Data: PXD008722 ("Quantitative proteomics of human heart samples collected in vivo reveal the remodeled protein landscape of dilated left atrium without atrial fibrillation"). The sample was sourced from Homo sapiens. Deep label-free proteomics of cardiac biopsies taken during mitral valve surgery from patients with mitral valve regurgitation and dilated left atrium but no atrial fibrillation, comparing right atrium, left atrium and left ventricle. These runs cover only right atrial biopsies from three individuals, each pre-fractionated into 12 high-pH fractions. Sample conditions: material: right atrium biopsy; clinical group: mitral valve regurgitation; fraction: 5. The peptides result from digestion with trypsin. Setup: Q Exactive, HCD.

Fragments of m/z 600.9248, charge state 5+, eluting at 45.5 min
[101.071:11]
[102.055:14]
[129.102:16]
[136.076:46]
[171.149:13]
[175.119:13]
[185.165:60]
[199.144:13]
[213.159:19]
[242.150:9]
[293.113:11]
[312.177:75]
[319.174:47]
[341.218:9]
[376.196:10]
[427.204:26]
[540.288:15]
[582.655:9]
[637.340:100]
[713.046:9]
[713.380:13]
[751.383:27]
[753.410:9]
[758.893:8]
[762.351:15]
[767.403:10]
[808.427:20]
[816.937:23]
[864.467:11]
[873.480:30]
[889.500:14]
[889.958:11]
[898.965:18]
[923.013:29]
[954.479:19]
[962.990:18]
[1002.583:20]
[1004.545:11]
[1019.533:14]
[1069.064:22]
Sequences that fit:
- VLQIEKEGAIHREELVYELNPLDHR (0.99)
PTMs: none | Formula: C133H214N38O41 | Calculated monoisotopic mass: 2999.5829 Da | Precursor mass error: +1.6 ppm | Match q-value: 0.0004 | Observed mass: 2999.588 Da | Stretches of unproven order: V1-L2, I4-E14
What each peak is: [(637.340, "y5"), (312.177, "y2"), (185.165, "a2"), (319.174, "y5++"), (136.076, "imm. Y"), (873.480, "b15++"), (923.013, "b16++"), (751.383, "y6"), (427.204, "y3"), (816.937, "b14++"), (1069.064, "b18++"), (808.427, "b14-NH3++"), (213.159, "b2"), (540.288, "y4"), (102.055, "imm. E"), (713.380, "b18+++ isotope"), (175.119, "y1"), (1004.545, "b17++"), (293.113, "int YE"), (864.467, "y7"), (101.071, "imm. Q"), (376.196, "y6++"), (242.150, "int LQ"), (713.046, "b18+++"), (582.655, "b15+++"), (341.218, "b3")]